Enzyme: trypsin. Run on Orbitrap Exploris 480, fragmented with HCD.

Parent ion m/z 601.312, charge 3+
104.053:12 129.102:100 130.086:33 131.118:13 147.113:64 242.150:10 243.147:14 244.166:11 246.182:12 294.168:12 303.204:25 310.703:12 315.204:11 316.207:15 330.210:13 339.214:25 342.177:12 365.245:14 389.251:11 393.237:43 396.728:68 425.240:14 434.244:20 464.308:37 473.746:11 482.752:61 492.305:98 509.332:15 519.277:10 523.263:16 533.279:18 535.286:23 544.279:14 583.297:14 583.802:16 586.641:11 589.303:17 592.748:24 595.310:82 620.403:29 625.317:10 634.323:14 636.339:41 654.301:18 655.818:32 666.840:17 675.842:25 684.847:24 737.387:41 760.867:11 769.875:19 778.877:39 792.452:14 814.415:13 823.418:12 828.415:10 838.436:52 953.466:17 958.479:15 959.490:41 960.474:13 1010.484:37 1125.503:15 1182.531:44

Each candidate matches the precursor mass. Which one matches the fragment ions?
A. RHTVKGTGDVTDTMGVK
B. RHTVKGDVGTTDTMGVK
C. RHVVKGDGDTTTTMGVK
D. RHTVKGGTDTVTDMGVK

Result: C, RHVVKGDGDTTTTMGVK.

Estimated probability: 99%
Assigned peaks: 147.113 is y1, 246.182 is y2, 303.204 is y3, 434.244 is y4, 535.286 is y5, 636.339 is y6, 737.387 is y7, 838.436 is y8, 953.466 is y9, 1010.484 is y10, 1125.503 is y11, 1182.531 is y12, 655.818 is y13(2+), 823.418 is y16(2+), 294.168 is b2, 393.237 is b3, 492.305 is b4, 620.403 is b5, 310.703 is b5(2+), 339.214 is b6(2+), 792.452 is b7, 396.728 is b7(2+), 425.240 is b8(2+), 482.752 is b9(2+), 533.279 is b10(2+), 583.802 is b11(2+), 634.323 is b12(2+), 684.847 is b13(2+), 778.877 is b15(2+), 828.415 is b16(2+), 129.102 is y1-H2O, 130.086 is y1-NH3, 814.415 is y16-H2O(2+), 330.210 is b6-H2O(2+), 473.746 is b9-H2O(2+), 625.317 is b12-H2O(2+), 675.842 is b13-H2O(2+), 769.875 is b15-H2O(2+), 365.245 is a3, 464.308 is a4, 595.310 is prec-H2O(3+), 104.053 is immonium M